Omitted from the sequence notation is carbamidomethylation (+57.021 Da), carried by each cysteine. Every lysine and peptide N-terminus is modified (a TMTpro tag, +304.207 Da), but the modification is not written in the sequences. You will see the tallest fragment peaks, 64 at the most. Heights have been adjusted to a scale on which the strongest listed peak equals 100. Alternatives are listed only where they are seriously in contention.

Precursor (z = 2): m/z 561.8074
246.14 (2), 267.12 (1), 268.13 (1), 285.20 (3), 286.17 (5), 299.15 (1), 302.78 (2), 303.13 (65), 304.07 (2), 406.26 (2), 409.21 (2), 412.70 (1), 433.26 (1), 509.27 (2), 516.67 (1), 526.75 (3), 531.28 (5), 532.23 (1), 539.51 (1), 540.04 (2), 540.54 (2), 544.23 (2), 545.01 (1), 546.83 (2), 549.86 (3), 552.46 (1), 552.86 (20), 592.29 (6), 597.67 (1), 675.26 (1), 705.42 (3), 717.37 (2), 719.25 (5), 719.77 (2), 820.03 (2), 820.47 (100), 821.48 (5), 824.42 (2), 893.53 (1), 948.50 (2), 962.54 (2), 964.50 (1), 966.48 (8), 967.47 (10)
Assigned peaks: 303.13 = y2+ | 531.28 = y4+ | 592.29 = b3+ | 705.42 = b4+ | 820.47 = b5+ | 285.20 = y2-H2O+ | 286.17 = y2-NH3+ | 552.86 = precursor-H2O++ | 532.23 = y4+ 13C | 821.48 = b5+ 13C
Top hit: TGEIDQR
Estimated confidence: 0.95
Formula: C40[13C]7H80N12[15N]2O17
Explained intensity: 74%
Backbone bonds with an ion: 3 of 6
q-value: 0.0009
Protein match: Glycosyl hydrolase (KY5_7052c, A0A291QJS6)
Protein positions: 501-507
Observed mass: 1121.600 Da
Residues whose order the peaks leave open: T1-E3, Q6-R7

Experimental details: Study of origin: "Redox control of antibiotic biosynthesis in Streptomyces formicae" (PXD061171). The sample is from Streptomyces formicae. Experimental condition: material: whole-cell biomass; medium: SFM agar; time: 5 days growth. The peptides come from proteins digested with trypsin. Measured on Orbitrap Eclipse (CID). Fragment m/z values are accurate only to about 0.5.